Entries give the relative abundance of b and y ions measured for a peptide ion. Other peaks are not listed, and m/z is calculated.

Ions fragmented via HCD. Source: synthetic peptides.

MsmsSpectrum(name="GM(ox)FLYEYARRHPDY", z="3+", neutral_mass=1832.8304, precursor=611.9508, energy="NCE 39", ions=[(182.081, 1000, "y1"), (205.064, 580, "b2"), (297.108, 250, "y2"), (352.133, 150, "b3"), (394.161, 330, "y3"), (457.733, 120, "y7++"), (531.220, 60, "y4"), (539.265, 200, "y8++"), (603.786, 450, "y9++"), (685.318, 450, "y10++"), (687.321, 60, "y5"), (741.860, 300, "y11++"), (815.394, 630, "y12++")])

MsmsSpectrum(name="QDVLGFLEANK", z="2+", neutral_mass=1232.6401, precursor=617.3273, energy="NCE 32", ions=[(147.113, 60, "y1"), (244.093, 400, "b2"), (261.156, 190, "y2"), (332.193, 230, "y3"), (343.161, 400, "b3"), (461.235, 180, "y4"), (574.320, 210, "y5"), (721.388, 150, "y6"), (778.409, 1000, "y7"), (891.493, 490, "y8"), (990.562, 190, "y9"), (1105.589, 100, "y10")])

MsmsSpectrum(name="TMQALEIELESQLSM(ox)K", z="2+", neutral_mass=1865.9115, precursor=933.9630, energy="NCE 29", ions=[(233.095, 180, "b2"), (294.148, 220, "y2"), (361.154, 540, "b3"), (381.180, 560, "y3"), (432.191, 930, "b4"), (494.264, 160, "y4"), (622.323, 190, "y5"), (674.318, 190, "b6"), (709.355, 570, "y6"), (838.398, 510, "y7"), (951.482, 490, "y8"), (1080.524, 1000, "y9"), (1193.608, 780, "y10"), (1322.651, 860, "y11"), (1435.735, 410, "y12"), (1506.772, 240, "y13")])

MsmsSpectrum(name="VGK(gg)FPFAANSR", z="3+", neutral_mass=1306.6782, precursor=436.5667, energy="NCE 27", ions=[(157.097, 30, "b2"), (175.119, 30, "y1"), (224.119, 20, "y4++"), (259.638, 20, "y5++"), (262.151, 60, "y2"), (322.182, 60, "b5++"), (376.194, 260, "y3"), (395.716, 10, "b6++"), (399.235, 50, "b3"), (431.235, 10, "b7++"), (447.231, 670, "y4"), (455.233, 40, "y8++"), (518.268, 1000, "y5"), (546.303, 220, "b4"), (576.301, 30, "y9++"), (604.812, 20, "y10++"), (643.356, 80, "b5"), (665.337, 270, "y6"), (762.389, 380, "y7"), (790.425, 70, "b6"), (861.462, 20, "b7"), (909.458, 100, "y8")])

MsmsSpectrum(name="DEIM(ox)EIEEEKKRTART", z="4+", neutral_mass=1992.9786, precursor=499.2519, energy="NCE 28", ions=[(245.077, 370, "b2"), (330.533, 10, "y8+++"), (358.161, 40, "b3"), (373.547, 10, "y9+++"), (416.562, 30, "y10+++"), (430.775, 20, "y7++"), (454.256, 80, "y11+++"), (495.296, 50, "y8++"), (497.270, 130, "y12+++"), (505.196, 20, "b4"), (546.282, 810, "y13+++"), (549.935, 20, "b13+++"), (559.817, 110, "y9++"), (583.977, 1000, "y14+++"), (624.339, 280, "y10++"), (626.991, 30, "y15+++"), (634.239, 20, "b5"), (680.881, 130, "y11++"), (745.402, 220, "y12++"), (818.920, 60, "y13++")])

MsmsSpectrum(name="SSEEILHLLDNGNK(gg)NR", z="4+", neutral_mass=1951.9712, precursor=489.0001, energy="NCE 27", ions=[(175.071, 1000, "b2"), (175.119, 280, "y1"), (266.154, 120, "y3++"), (289.162, 890, "y2"), (323.175, 230, "y4++"), (351.686, 340, "y5++"), (398.695, 60, "b7++"), (408.707, 390, "y6++"), (432.225, 80, "y10+++"), (433.157, 100, "b4"), (466.221, 280, "y7++"), (469.920, 210, "y11+++"), (507.615, 120, "y12+++"), (522.763, 150, "y8++"), (531.300, 850, "y3"), (550.629, 360, "y13+++"), (569.293, 230, "b10++"), (579.305, 250, "y9++"), (593.643, 620, "y14+++"), (622.654, 450, "y15+++"), (626.314, 220, "b11++"), (645.343, 380, "y4"), (647.834, 700, "y10++"), (702.364, 390, "y5"), (704.376, 480, "y11++"), (760.918, 370, "y12++"), (816.407, 330, "y6"), (825.440, 540, "y13++"), (931.434, 250, "y7"), (1044.518, 100, "y8"), (1137.579, 90, "b10")])

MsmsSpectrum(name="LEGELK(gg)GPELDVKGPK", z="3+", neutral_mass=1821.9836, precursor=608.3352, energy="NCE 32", ions=[(147.113, 30, "y1"), (243.134, 340, "b2"), (244.166, 50, "y2"), (264.679, 10, "y5++"), (300.155, 130, "b3"), (301.187, 180, "y3"), (378.734, 10, "y7++"), (429.198, 60, "b4"), (429.282, 120, "y4"), (491.782, 100, "y9++"), (520.293, 120, "y10++"), (528.350, 150, "y5"), (542.282, 140, "b5"), (641.362, 370, "y11++"), (643.377, 190, "y6"), (697.904, 190, "y12++"), (756.461, 180, "y7"), (762.425, 60, "y13++"), (784.420, 30, "b6"), (790.936, 360, "y14++"), (855.457, 180, "y15++"), (885.504, 90, "y8"), (982.557, 350, "y9"), (1039.578, 1000, "y10"), (1281.716, 90, "y11")])

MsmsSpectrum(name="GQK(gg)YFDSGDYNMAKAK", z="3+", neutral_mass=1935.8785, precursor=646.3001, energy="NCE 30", ions=[(147.113, 400, "y1"), (186.087, 640, "b2"), (218.150, 460, "y2"), (274.665, 40, "y5++"), (331.686, 100, "y6++"), (346.245, 310, "y3"), (413.218, 330, "y7++"), (417.282, 590, "y4"), (428.225, 860, "b3"), (470.731, 180, "y8++"), (499.242, 230, "y9++"), (542.758, 510, "y10++"), (548.323, 690, "y5"), (591.289, 390, "b4"), (600.272, 390, "y11++"), (662.365, 1000, "y6"), (673.806, 480, "y12++"), (738.357, 180, "b5"), (755.338, 820, "y13++"), (825.429, 630, "y7"), (853.384, 260, "b6"), (876.406, 740, "y14++"), (940.456, 300, "y8"), (997.477, 450, "y9"), (1084.509, 390, "y10"), (1112.464, 170, "b9"), (1199.536, 400, "y11"), (1346.604, 200, "y12")])

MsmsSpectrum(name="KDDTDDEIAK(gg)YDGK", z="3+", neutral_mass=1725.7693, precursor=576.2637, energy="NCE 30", ions=[(147.113, 50, "y1"), (204.134, 320, "y2"), (244.129, 30, "b2"), (319.161, 150, "y3"), (345.632, 20, "b6++"), (359.156, 50, "b3"), (362.685, 50, "y5++"), (398.203, 190, "y6++"), (410.154, 30, "b7++"), (454.745, 90, "y7++"), (460.204, 40, "b4"), (482.225, 470, "y4"), (519.267, 10, "y8++"), (575.231, 170, "b5"), (623.283, 20, "b10++"), (690.258, 390, "b6"), (724.362, 460, "y5"), (762.328, 20, "b12++"), (795.400, 1000, "y6"), (799.844, 20, "y13++"), (819.300, 930, "b7"), (908.484, 140, "y7"), (932.384, 200, "b8"), (1003.421, 100, "b9"), (1037.526, 20, "y8")])

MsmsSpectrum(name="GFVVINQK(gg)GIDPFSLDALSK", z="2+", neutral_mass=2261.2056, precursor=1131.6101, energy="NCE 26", ions=[(147.113, 30, "y1"), (205.097, 90, "b2"), (234.145, 150, "y2"), (304.166, 540, "b3"), (347.229, 100, "y3"), (403.234, 480, "b4"), (418.266, 180, "y4"), (516.318, 210, "b5"), (533.293, 160, "y5"), (630.361, 70, "b6"), (646.377, 120, "y6"), (733.409, 150, "y7"), (752.904, 40, "y13++"), (758.420, 160, "b7"), (808.925, 60, "b14++"), (816.933, 40, "y14++"), (873.955, 250, "y15++"), (930.497, 170, "y16++"), (977.530, 1000, "y9"), (980.031, 150, "y17++"), (1000.557, 350, "b8"), (1015.041, 40, "b18++"), (1029.565, 80, "y18++"), (1057.579, 70, "b9"), (1092.557, 520, "y10"), (1103.099, 40, "y19++"), (1170.663, 160, "b10"), (1205.641, 80, "y11"), (1262.663, 720, "y12"), (1285.690, 290, "b11"), (1504.801, 220, "y13"), (1616.843, 60, "b14"), (1632.859, 90, "y14"), (1729.927, 50, "b15"), (1746.902, 210, "y15"), (1859.986, 70, "y16")])

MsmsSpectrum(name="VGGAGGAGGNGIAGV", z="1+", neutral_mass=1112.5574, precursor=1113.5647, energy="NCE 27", ions=[(246.145, 50, "y3"), (285.156, 120, "b4"), (342.177, 110, "b5"), (399.199, 220, "b6"), (470.236, 420, "b7"), (527.257, 180, "b8"), (530.293, 80, "y6"), (584.279, 240, "b9"), (587.315, 130, "y7"), (644.336, 440, "y8"), (698.322, 520, "b10"), (715.373, 190, "y9"), (755.343, 520, "b11"), (772.395, 170, "y10"), (829.416, 310, "y11"), (868.427, 1000, "b12"), (900.453, 80, "y12"), (939.464, 710, "b13"), (957.475, 230, "y13"), (996.486, 220, "b14"), (1014.496, 160, "y14")])